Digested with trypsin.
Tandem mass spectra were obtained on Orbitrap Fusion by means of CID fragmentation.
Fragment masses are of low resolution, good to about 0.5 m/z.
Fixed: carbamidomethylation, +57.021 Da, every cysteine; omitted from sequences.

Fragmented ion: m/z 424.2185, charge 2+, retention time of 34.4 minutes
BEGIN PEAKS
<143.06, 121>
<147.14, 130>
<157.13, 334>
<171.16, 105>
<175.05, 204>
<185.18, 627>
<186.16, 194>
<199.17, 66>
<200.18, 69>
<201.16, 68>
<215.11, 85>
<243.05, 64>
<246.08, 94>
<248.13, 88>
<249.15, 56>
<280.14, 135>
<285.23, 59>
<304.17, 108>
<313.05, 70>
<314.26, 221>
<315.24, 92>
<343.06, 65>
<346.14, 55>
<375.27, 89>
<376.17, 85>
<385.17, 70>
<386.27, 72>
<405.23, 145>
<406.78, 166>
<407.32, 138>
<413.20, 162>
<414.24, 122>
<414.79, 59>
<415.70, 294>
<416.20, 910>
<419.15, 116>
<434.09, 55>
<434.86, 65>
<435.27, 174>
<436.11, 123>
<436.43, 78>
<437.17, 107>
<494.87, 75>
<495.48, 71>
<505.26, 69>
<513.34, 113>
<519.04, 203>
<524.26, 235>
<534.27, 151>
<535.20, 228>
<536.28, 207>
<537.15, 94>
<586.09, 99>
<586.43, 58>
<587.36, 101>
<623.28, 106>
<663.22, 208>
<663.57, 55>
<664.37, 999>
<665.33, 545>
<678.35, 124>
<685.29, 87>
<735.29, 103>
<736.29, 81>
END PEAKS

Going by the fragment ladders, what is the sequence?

The precursor ion at m/z 424.2185 carries charge 2+, so its neutral mass is 846.422 Da.

We read the y series from the C-terminus, starting from water plus a proton (19.018):
y1 175.05: +156.03 = R
y2 304.17: +129.12 = E
y3 435.27: +131.10 = M
y4 534.27: +99.00 = V
y5 663.22: +128.95 = E
Gap between the last y ion and the whole peptide (MH+): 184.21 = a gap consistent with A + L/I, or P + S

b series, N-terminal residue first, counted from a proton (1.007):
b2 185.18: +184.17 = a gap consistent with A + L/I, or P + S
b3 314.26: +129.08 = E
b4 413.20: +98.94 = V
From the end of the b ladder to the whole peptide (MH+, less water): 416.22 = an unresolved gap

What the steps support is <184.17>EVMER; they leave the rest open.

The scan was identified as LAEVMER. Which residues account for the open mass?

LA weighs 184.121, for the gap of 184.17.
Whole peptide: calculated 846.427 Da, measured 846.422.

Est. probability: 98%
Marked peaks: {"157.13": "a2", "175.05": "y1", "185.18": "b2", "304.17": "y2", "314.26": "b3", "385.17": "a4", "413.20": "b4", "416.20": "precursor-NH3++", "435.27": "y3", "534.27": "y4", "663.22": "y5"}